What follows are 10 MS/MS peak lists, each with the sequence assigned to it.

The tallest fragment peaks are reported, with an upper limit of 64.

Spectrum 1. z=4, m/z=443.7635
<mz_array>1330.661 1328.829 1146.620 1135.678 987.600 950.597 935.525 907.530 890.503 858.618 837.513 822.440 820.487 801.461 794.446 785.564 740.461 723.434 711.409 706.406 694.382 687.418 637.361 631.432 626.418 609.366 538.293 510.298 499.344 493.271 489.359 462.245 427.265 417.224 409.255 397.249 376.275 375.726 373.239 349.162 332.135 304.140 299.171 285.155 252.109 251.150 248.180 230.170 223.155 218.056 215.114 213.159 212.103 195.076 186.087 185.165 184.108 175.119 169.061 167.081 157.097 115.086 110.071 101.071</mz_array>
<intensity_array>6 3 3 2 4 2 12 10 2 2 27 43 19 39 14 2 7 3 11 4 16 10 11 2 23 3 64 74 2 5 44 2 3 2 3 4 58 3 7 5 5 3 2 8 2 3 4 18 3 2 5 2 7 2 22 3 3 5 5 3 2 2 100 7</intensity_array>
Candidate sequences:
* (tmt)-NGHVGQIPNHLK(tmt)	high
Cleavages seen: 9 of 11
Annotated peaks:
- imm(Q), 101.071
- imm(H), 110.071
- int. VG, 157.097
- int. PN-28, 184.108
- int. GQ, 186.087
- int. PN, 212.103
- int. HL-28, 223.155
- tag ion, 230.170
- int. HL, 251.150
- int. NH, 252.109
- int. VGQ, 285.155
- int. GQI, 299.171
- int. PNH, 349.162
- a2, 373.239
- y1, 376.275
- int. IPNH, 462.245
- y2, 489.359
- a3, 510.298
- b3, 538.293
- y9-17^2, 609.366
- y3, 626.418
- b4, 637.361
- b5, 694.382
- y11-17^2, 706.406
- y4-17, 723.434
- y4, 740.461
- a6, 794.446
- y5-17, 820.487
- b6, 822.440
- y5, 837.513
- a7, 907.530
- b7, 935.525
- y6, 950.597
- y8, 1135.678
- b9, 1146.620

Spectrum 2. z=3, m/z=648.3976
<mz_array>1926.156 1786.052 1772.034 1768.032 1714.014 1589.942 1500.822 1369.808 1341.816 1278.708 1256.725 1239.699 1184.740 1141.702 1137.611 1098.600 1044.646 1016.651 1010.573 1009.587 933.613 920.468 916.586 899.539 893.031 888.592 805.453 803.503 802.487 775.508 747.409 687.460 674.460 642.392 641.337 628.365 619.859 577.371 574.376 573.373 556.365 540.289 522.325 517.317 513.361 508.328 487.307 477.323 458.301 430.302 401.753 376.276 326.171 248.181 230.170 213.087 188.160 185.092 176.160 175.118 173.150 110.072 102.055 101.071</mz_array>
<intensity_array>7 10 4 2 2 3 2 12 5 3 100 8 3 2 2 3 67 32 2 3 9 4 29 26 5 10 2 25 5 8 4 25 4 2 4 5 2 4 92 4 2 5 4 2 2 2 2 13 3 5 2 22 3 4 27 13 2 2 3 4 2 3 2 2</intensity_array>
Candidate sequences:
* (tmt)-SK(tmt)ELQPDIPTK(tmt)	high
Cleavages seen: 9 of 10; Source protein: Lipoyl synthase (lipA, P65285); Organism: Staphylococcus aureus
Annotated peaks:
- imm(Q), 101.071
- imm(E), 102.055
- int. PD-28, 185.092
- int. PD, 213.087
- tag ion, 230.170
- int. PDI, 326.171
- y1, 376.276
- y2, 477.323
- int. K(tmt)E, 487.307
- y3-18, 556.365
- y3, 574.376
- b7-18^2, 619.859
- p-18^3, 642.392
- b2, 674.460
- y4, 687.460
- a3, 775.508
- y5, 802.487
- b3, 803.503
- a4, 888.592
- y6, 899.539
- b4, 916.586
- y7-18, 1009.587
- y7-17, 1010.573
- a5, 1016.651
- b5, 1044.646
- b6, 1141.702
- b7-17, 1239.699
- b7, 1256.725
- a8, 1341.816
- b8, 1369.808

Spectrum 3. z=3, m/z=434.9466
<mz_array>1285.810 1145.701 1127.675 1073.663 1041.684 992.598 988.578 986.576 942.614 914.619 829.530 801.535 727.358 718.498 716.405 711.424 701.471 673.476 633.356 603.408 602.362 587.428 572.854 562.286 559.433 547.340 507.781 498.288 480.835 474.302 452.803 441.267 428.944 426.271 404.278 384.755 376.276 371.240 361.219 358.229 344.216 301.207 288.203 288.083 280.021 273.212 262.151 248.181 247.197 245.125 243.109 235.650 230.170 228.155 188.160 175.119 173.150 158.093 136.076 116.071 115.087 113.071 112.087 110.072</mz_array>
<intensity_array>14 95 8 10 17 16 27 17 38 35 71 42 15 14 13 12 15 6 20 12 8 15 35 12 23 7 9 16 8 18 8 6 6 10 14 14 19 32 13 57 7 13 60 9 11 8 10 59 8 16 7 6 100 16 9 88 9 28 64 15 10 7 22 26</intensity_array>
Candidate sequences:
* (tmt)-K(tmt)NQIVSR	high
Cleavages seen: 6 of 6; Source protein: Response regulator protein GraR (graR, Q932F1); Organism: Staphylococcus aureus
Annotated peaks:
- imm(R-17), 112.087
- y1-17, 158.093
- y1, 175.119
- tag ion, 230.170
- y2-17, 245.125
- y2, 262.151
- y3, 361.219
- p-18^3, 428.944
- y4, 474.302
- a1, 559.433
- b1, 587.428
- y5, 602.362
- a2, 673.476
- b2, 701.471
- y6, 716.405
- a3, 801.535
- b3, 829.530
- a4, 914.619
- b4, 942.614
- b5, 1041.684

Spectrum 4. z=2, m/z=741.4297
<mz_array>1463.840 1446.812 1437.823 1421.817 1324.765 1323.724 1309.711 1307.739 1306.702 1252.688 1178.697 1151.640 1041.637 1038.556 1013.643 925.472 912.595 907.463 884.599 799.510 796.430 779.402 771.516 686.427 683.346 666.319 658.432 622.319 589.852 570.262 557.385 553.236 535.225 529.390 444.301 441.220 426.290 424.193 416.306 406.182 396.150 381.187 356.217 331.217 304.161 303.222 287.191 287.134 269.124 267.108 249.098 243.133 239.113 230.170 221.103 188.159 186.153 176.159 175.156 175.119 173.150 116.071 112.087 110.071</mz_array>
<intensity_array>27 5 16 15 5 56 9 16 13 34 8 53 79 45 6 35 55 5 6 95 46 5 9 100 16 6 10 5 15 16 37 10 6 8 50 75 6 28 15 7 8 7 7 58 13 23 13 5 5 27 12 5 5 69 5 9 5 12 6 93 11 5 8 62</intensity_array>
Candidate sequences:
* (tmt)-TLLELIEHER	high
Cleavages seen: 9 of 9
Annotated peaks:
- imm(H), 110.071
- imm(R-17), 112.087
- y1, 175.119
- tag ion, 230.170
- int. EH-28, 239.113
- int. LE, 243.133
- int. EH-18, 249.098
- int. EH, 267.108
- y2-17, 287.134
- a1, 303.222
- y2, 304.161
- b1, 331.217
- int. LLE, 356.217
- int. EHE, 396.150
- a2, 416.306
- y3-17, 424.193
- b2-18, 426.290
- y3, 441.220
- b2, 444.301
- a3, 529.390
- y4-17, 553.236
- b3, 557.385
- y4, 570.262
- b8^2, 589.852
- a4, 658.432
- y5-17, 666.319
- y5, 683.346
- b4, 686.427
- a5, 771.516
- y6-17, 779.402
- y6, 796.430
- b5, 799.510
- a6, 884.599
- y7-18, 907.463
- b6, 912.595
- y7, 925.472
- a7, 1013.643
- y8, 1038.556
- b7, 1041.637
- y9, 1151.640
- b8, 1178.697
- b9, 1307.739

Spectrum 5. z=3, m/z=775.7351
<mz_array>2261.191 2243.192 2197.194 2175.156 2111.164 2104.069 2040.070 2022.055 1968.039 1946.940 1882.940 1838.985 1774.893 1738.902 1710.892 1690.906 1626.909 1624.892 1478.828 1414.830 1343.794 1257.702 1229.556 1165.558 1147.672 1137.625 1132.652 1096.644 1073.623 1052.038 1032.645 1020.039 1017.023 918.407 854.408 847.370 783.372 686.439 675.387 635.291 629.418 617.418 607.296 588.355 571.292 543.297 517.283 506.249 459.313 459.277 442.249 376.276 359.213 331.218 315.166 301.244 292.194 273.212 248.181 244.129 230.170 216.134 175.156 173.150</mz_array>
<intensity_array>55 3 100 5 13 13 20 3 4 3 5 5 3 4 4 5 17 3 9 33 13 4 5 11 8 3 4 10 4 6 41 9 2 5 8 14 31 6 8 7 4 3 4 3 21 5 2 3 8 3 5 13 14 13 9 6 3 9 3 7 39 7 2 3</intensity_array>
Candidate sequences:
* (tmt)-EM(ox)EPDAPVDK(tmt)SEM(ox)K(tmt)	fairly high
Cleavages seen: 7 of 13; Source protein: DNA translocase FtsK (ftsK, P64164); Organism: Staphylococcus aureus
Annotated peaks:
- tag ion, 230.170
- a1, 331.218
- b1, 359.213
- y1, 376.276
- b2-64, 442.249
- y2-64, 459.313
- b2, 506.249
- b3-64, 571.292
- y3-64, 588.355
- a3, 607.296
- b3, 635.291
- y4-64, 675.387
- b5-64, 783.372
- b5, 847.370
- b6-64, 854.408
- b6, 918.407
- y5-64, 1032.645
- y5, 1096.644
- y6-64, 1147.672
- b9-64, 1165.558
- b9, 1229.556
- y8-64, 1343.794
- y9-64, 1414.830
- y9, 1478.828
- y11-64, 1626.909
- y11, 1690.906

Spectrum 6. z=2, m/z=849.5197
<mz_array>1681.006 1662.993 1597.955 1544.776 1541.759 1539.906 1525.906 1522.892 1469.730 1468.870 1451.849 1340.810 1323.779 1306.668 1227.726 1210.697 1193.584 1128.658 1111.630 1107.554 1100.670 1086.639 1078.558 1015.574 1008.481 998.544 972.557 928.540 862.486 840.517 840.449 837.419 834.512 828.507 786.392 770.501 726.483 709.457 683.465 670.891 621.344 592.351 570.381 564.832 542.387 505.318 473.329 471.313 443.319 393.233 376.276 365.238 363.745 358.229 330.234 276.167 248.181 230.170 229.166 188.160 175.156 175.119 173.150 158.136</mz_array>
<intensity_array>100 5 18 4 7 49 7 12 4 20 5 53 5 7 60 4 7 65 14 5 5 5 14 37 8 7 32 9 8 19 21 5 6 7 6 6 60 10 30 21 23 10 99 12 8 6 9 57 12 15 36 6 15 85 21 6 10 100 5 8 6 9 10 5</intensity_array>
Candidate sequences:
* (tmt)-QIVISSDRPPK(tmt)	high
Cleavages seen: 9 of 10
Annotated peaks:
- tag ion, 230.170
- a1, 330.234
- b1, 358.229
- y1, 376.276
- a2, 443.319
- b2, 471.313
- y2, 473.329
- a3, 542.387
- b8^2, 564.832
- b3, 570.381
- b4, 683.465
- y4-17, 709.457
- y4, 726.483
- b5, 770.501
- p-18^2, 840.517
- y6, 928.540
- b7, 972.557
- y7-17, 998.544
- y7, 1015.574
- a8, 1100.670
- b8-17, 1111.630
- b8, 1128.658
- y9-17, 1210.697
- y9, 1227.726
- y10-17, 1323.779
- y10, 1340.810

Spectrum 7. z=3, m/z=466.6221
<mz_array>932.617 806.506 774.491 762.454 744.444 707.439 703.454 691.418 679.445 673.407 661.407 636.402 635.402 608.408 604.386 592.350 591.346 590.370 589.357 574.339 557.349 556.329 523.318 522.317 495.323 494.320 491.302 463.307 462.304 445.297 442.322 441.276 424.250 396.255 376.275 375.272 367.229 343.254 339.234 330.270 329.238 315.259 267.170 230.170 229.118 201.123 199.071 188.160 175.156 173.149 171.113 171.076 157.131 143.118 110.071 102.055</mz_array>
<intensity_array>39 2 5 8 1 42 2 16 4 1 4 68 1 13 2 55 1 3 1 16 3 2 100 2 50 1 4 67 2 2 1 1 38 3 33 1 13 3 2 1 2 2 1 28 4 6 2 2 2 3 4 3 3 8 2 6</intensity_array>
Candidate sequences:
* (tmt)-HGVLAVESK(tmt)	high
Cleavages seen: 8 of 8; Source protein: Imidazolonepropionase (hutI, P64417); Organism: Staphylococcus aureus
Annotated peaks:
- imm(E), 102.055
- imm(H), 110.071
- int. AV-28, 143.118
- int. AV, 171.113
- int. VE-28, 201.123
- int. VE, 229.118
- tag ion, 230.170
- a1, 339.234
- b1, 367.229
- y1, 376.275
- a2, 396.255
- b2, 424.250
- y2-18, 445.297
- y2, 463.307
- a3, 495.323
- b3, 523.318
- y3-18, 574.339
- y3, 592.350
- a4, 608.408
- b4, 636.402
- y4-18, 673.407
- a5, 679.445
- y4, 691.418
- b5, 707.439
- y5-18, 744.444
- y5, 762.454
- b6, 806.506

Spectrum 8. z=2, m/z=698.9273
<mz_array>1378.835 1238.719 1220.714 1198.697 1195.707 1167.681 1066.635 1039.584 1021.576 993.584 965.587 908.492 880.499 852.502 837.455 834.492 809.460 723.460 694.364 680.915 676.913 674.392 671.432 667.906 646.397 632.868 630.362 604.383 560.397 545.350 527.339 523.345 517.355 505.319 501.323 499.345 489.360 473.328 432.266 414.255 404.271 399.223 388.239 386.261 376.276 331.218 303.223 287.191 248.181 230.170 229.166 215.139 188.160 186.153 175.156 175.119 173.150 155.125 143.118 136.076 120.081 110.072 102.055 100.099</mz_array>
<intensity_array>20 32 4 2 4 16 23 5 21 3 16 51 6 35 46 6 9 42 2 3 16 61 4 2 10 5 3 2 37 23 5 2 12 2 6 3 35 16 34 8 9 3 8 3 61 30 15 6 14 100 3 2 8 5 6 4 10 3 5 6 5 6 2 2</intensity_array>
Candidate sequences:
* (tmt)-TTIEYALK(tmt)	high
Cleavages seen: 7 of 7; Source protein: UTP--glucose-1-phosphate uridylyltransferase (gtaB, Q99RD4); Organism: Staphylococcus aureus
Annotated peaks:
- imm(E), 102.055
- imm(Y), 136.076
- int. TI, 215.139
- tag ion, 230.170
- a1, 303.223
- b1, 331.218
- y1, 376.276
- a2, 404.271
- b2-18, 414.255
- b2, 432.266
- y2, 489.360
- a3, 517.355
- b3-18, 527.339
- b3, 545.350
- y3, 560.397
- a4, 646.397
- b4, 674.392
- y4, 723.460
- a5, 809.460
- y5-18, 834.492
- b5, 837.455
- y5, 852.502
- a6, 880.499
- b6, 908.492
- y6, 965.587
- a7, 993.584
- b7, 1021.576
- y7, 1066.635

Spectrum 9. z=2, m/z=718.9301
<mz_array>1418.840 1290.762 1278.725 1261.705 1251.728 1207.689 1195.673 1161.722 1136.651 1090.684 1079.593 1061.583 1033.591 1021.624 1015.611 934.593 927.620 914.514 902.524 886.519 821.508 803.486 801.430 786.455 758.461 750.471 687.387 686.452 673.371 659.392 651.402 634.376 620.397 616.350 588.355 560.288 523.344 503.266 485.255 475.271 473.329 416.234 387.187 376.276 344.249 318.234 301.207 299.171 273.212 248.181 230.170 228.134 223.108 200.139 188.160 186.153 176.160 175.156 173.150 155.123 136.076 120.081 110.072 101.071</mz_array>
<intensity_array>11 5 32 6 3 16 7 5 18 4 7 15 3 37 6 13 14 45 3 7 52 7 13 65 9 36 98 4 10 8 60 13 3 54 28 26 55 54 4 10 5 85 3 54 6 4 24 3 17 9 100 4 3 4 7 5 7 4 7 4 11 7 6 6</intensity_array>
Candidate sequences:
* (tmt)-ADSIAVQFK(tmt)	high
Cleavages seen: 8 of 8
Annotated peaks:
- imm(Q), 101.071
- imm(F), 120.081
- int. VQ-28, 200.139
- int. VQ, 228.134
- tag ion, 230.170
- a1, 273.212
- int. AVQ, 299.171
- b1, 301.207
- y1, 376.276
- int. DSIA, 387.187
- b2, 416.234
- a3, 475.271
- b3-18, 485.255
- b3, 503.266
- y2, 523.344
- a4, 588.355
- b4, 616.350
- y3-17, 634.376
- y3, 651.402
- a5, 659.392
- b5, 687.387
- y4, 750.471
- a6, 758.461
- b6, 786.455
- y5, 821.508
- a7, 886.519
- b7, 914.514
- y6, 934.593
- y7, 1021.624
- a8, 1033.591
- b8, 1061.583
- y8, 1136.651

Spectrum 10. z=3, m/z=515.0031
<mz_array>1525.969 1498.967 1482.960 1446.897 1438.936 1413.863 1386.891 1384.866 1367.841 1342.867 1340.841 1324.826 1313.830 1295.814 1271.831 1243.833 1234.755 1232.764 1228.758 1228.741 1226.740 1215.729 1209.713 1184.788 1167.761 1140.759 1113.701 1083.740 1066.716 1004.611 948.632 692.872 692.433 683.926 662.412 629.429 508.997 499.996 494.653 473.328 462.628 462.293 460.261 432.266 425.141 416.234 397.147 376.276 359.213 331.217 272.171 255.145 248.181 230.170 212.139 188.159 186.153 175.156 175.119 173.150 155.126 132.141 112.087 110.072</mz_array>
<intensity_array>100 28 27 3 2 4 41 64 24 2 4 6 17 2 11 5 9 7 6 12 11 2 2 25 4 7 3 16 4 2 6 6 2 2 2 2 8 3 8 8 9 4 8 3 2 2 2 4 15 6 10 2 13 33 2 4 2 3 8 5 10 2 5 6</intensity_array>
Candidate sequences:
* (tmt)-ETPK(tmt)K(tmt)PR	high
Cleavages seen: 5 of 6; Source protein: Alanine--tRNA ligase (alaS, P67010); Organism: Staphylococcus aureus
Annotated peaks:
- imm(R-17), 112.087
- y1, 175.119
- tag ion, 230.170
- y2-17, 255.145
- y2, 272.171
- a1, 331.217
- b1, 359.213
- a2, 432.266
- b2, 460.261
- p-18^3, 508.997
- y3, 629.429
- y5-17, 1066.716
- y5, 1083.740
- y6-17, 1167.761
- y6, 1184.788
- a5, 1243.833
- b5, 1271.831

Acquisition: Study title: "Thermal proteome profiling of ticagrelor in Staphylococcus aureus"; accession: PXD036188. This one is from Staphylococcus aureus. Protease: trypsin. Which instrument? Q Exactive.